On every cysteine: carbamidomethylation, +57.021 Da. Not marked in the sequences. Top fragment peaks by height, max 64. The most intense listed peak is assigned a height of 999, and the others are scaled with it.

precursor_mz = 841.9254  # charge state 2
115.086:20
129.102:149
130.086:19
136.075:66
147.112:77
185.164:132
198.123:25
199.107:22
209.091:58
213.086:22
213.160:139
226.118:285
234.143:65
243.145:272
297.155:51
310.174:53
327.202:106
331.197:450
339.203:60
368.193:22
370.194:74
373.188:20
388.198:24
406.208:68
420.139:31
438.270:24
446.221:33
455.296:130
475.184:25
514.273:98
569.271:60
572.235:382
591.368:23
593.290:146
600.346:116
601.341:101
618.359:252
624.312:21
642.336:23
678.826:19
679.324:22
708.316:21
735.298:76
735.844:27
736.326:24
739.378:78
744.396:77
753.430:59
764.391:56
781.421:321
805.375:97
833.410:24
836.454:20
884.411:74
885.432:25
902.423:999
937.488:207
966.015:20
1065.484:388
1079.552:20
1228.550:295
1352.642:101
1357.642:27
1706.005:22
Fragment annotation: y8 at 902.423, y3 at 331.197, y9 at 1065.484, internal PPDFD at 572.235, b6 at 781.421, y10 at 1228.550, internal NK at 243.145, b5 at 618.359, y1-H2O at 129.102, y5 at 593.290, b2 at 213.160, a2 at 185.164, b4 at 455.296, b5-H2O at 600.346, b3 at 327.202, b11 at 1352.642, y7 at 805.375, y1 at 147.112, y8-H2O at 884.411, internal NKY at 406.208, immonium Y at 136.075, y2 at 234.143, internal NKYY at 569.271, a6 at 753.430, b6-NH3 at 764.391, b3-NH3 at 310.174, y4 at 446.221, y12++ at 735.844, b4-NH3 at 438.270, precursor-NH3++ at 833.410, y11++ M+1 at 679.324, internal PD at 213.086, y6 at 708.316, y1-NH3 at 130.086, y11++ at 678.826
Peptide candidates: {"VLNKYYPPDFDPSK": "confident"}
Modified residues: none
Chemical formula: C80H115N17O23
Theoretical neutral mass: 1681.8352 Da
Cleavages seen: 12 of 13

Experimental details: Organism(s): Homo sapiens. Digested with trypsin. Fragmentation was carried out by HCD.